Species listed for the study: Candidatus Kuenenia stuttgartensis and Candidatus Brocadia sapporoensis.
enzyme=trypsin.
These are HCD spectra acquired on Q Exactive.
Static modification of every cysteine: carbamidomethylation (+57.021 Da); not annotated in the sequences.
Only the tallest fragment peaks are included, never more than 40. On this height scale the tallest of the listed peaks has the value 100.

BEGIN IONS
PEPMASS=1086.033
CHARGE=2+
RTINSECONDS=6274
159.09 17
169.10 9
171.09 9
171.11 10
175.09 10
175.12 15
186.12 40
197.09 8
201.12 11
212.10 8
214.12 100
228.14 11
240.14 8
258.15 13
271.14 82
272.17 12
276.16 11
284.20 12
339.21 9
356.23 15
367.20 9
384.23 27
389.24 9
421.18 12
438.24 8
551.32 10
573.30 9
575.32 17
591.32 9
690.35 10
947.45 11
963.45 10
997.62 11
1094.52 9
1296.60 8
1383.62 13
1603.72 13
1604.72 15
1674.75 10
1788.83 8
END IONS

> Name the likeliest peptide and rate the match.
NVGILAGYSW(ox)FGAEDWIEK [0.90]

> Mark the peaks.
y(2) at 276.16, y(3) at 389.24, y(4) at 575.32, y(5) at 690.35, y(8) at 947.45, y(9) at 1094.52, y(10) at 1296.60, y(11) at 1383.62, y(13) at 1603.72, y(14) at 1674.75, b(2) at 214.12, b(3) at 271.14, b(4) at 384.23, y(2)-H2O at 258.15, b(2)-NH3 at 197.09, b(4)-NH3 at 367.20, b(6)-NH3 at 551.32, a(2) at 186.12, a(4) at 356.23, internal GI at 171.11, internal GIL at 284.20, W immonium at 159.09, y(13) iso1 at 1604.72

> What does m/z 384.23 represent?
What appears at m/z 384.23 is b(4), namely the first 4 residues (NVGI), charge 1+.

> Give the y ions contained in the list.
y2, y3, y4, y5, y8, y9, y10, y11, y13 and y14.

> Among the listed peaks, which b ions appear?
b2, b3 and b4.

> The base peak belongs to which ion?
m/z 214.12 is identified as b(2), representing the first 2 residues (NV), charge 1+.